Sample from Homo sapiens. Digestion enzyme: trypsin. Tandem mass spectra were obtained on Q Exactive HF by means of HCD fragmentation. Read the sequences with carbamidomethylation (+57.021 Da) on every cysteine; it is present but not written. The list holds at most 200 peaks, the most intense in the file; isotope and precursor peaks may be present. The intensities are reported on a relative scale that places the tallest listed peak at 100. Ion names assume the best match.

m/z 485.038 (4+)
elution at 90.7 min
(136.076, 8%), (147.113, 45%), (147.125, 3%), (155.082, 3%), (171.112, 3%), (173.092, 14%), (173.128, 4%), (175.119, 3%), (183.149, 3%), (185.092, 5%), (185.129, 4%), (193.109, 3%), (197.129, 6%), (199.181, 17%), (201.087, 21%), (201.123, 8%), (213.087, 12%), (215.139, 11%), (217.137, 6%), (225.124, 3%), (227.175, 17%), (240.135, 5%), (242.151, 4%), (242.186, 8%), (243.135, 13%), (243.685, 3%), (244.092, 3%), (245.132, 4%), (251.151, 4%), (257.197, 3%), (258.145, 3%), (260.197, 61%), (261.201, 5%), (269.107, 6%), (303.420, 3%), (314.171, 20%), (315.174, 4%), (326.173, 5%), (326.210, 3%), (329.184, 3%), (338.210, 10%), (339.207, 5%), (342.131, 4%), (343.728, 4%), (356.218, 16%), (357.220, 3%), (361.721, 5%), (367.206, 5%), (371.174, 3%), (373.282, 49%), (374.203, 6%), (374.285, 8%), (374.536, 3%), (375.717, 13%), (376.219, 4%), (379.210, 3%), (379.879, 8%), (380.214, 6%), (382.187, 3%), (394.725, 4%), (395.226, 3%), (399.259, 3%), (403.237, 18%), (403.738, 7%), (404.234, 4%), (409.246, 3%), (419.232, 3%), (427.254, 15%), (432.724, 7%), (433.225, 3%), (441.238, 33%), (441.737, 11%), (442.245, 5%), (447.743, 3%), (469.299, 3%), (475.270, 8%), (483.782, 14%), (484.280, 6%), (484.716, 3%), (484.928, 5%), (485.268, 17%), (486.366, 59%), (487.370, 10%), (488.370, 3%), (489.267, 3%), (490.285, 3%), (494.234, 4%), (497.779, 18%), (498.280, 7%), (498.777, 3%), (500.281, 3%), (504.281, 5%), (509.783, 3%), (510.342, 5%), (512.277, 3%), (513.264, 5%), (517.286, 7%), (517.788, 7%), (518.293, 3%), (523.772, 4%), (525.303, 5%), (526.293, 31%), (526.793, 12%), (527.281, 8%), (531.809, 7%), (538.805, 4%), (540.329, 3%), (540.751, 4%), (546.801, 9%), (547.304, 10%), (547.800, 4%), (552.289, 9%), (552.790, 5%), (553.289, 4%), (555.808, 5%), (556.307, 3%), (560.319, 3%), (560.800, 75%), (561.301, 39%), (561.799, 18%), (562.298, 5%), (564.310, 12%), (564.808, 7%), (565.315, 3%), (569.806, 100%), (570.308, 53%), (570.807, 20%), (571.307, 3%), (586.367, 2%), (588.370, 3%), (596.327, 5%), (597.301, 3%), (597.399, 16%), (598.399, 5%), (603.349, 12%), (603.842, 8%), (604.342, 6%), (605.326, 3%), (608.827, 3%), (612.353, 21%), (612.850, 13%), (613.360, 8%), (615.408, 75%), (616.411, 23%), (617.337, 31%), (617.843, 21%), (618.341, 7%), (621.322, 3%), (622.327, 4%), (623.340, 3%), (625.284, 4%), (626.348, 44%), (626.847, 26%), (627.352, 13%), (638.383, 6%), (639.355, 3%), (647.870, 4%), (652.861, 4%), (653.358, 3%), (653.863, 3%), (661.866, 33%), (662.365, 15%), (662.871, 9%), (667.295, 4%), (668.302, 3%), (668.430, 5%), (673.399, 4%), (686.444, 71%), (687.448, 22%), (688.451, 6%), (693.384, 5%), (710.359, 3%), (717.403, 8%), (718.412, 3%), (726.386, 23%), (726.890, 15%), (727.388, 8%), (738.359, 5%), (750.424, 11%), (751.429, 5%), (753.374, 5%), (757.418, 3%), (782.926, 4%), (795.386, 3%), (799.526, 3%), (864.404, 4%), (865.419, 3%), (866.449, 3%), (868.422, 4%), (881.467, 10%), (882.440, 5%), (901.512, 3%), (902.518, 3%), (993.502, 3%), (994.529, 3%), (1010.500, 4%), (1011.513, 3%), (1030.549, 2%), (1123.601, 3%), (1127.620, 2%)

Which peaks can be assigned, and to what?
m/z 569.806: b11^2+
m/z 615.408: y5
m/z 560.800: b11-H2O^2+
m/z 686.444: y6
m/z 260.197: y2
m/z 570.308: b11^2+ iso1
m/z 373.282: y3
m/z 147.113: y1
m/z 626.348: b12^2+
m/z 561.301: b11-H2O^2+ iso1
m/z 441.238: b8^2+
m/z 661.866: b13^2+
m/z 526.293: b10^2+
m/z 617.337: b12-H2O^2+
m/z 626.847: b12^2+ iso1
m/z 616.411: y5 iso1
m/z 726.386: b14^2+
m/z 687.448: y6 iso1
m/z 617.843: b12-H2O^2+ iso1
m/z 201.087: internal AE
m/z 570.807: b11^2+ iso2
m/z 314.171: internal LAE
m/z 497.779: b9^2+
m/z 561.799: b11-H2O^2+ iso2
m/z 199.181: internal IL-CO
m/z 227.175: internal IL
m/z 356.218: internal EIL
m/z 597.399: y5-H2O
m/z 427.254: internal LAEI
m/z 662.365: b13^2+ iso1
m/z 726.890: b14^2+ iso1
m/z 173.092: internal AE-CO
m/z 243.135: internal EI
m/z 627.352: b12^2+ iso2
m/z 375.717: b7^2+
m/z 526.793: b10^2+ iso1
m/z 750.424: b7
m/z 441.737: b8^2+ iso1
m/z 215.139: internal EI-CO
m/z 338.210: internal EIL-H2O
m/z 881.467: b8
m/z 662.871: b13^2+ iso2
m/z 242.186: y2-H2O
m/z 201.123: internal SL
m/z 374.285: y3 iso1
m/z 727.388: b14^2+ iso2
m/z 498.280: b9^2+ iso1
m/z 517.286: b10-H2O^2+
m/z 432.724: b8-NH3^2+
m/z 517.788: b10-H2O^2+ iso1
m/z 618.341: b12-H2O^2+ iso2
m/z 688.451: y6 iso2
m/z 217.137: internal MI-CO
m/z 269.107: internal HM
m/z 598.399: y5-H2O iso1
m/z 261.201: y2 iso1
m/z 240.135: internal IGS-H2O
m/z 751.429: b7 iso1
m/z 562.298: b11-H2O^2+ iso3
m/z 668.430: y6-H2O
m/z 367.206: b7-NH3^2+
m/z 343.728: y6^2+
m/z 652.861: b13-H2O^2+
m/z 315.174: internal LAE iso1
m/z 242.151: internal GAL
m/z 185.129: internal AL
m/z 245.132: internal MI
m/z 376.219: b7^2+ iso1
m/z 251.151: internal LH
m/z 782.926: b15^2+
m/z 173.128: internal SL-CO
m/z 799.526: y7
m/z 500.281: b5
m/z 653.358: b13-H2O^2+ iso1
m/z 244.092: internal DGA
m/z 357.220: internal EIL iso1
m/z 433.225: b8-NH3^2+ iso1
m/z 469.299: internal EILL
m/z 571.307: b11^2+ iso3
m/z 379.210: internal GALH
m/z 171.112: internal IG
m/z 498.777: b9^2+ iso2
m/z 258.145: internal IGS
m/z 225.124: internal EI-H2O
m/z 653.863: b13-H2O^2+ iso2
m/z 489.267: b9-NH3^2+
m/z 243.685: y4^2+
m/z 329.184: internal GSLA
m/z 518.293: b10-H2O^2+ iso2
m/z 257.197: b2

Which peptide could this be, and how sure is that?
KKDGALHMIGSLAEILLK - 0.99